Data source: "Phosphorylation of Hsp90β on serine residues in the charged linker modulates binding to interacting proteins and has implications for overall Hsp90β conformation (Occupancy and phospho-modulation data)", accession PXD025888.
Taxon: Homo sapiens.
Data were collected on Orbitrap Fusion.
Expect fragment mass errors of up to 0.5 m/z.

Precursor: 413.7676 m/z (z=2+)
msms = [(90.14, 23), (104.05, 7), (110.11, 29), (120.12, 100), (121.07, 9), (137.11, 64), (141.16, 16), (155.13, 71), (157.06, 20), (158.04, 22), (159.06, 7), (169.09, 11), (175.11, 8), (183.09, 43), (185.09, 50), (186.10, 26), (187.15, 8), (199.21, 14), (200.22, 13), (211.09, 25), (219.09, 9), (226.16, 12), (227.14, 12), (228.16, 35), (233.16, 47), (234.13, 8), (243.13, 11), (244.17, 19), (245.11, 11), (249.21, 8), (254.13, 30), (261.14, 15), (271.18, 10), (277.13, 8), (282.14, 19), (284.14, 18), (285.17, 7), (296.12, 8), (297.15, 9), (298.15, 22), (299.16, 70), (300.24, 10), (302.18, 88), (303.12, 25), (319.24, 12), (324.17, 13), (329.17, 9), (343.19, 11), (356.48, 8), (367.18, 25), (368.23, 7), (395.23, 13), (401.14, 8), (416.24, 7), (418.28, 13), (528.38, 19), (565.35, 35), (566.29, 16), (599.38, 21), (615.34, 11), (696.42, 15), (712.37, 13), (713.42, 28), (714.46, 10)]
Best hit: LNAILFK(+8.01)
Certainty: almost certain
Mods: a heavy SILAC label on K7
Calculated monoisotopic mass: 825.5204 Da
Matched intensity: 44%
Bond coverage: 5 of 6
Residues whose order the peaks leave open: none
Identified fragments:
120.12 → imm(F)
302.18 → y2
155.13 → y1
299.16 → b3
137.11 → y1-H2O
228.16 → b2
713.42 → y6
211.09 → b2-NH3
599.38 → y5
528.38 → y4
282.14 → b3-NH3
284.14 → y2-H2O
696.42 → y6-NH3
395.23 → b4-NH3
271.18 → a3
714.46 → y6 M+1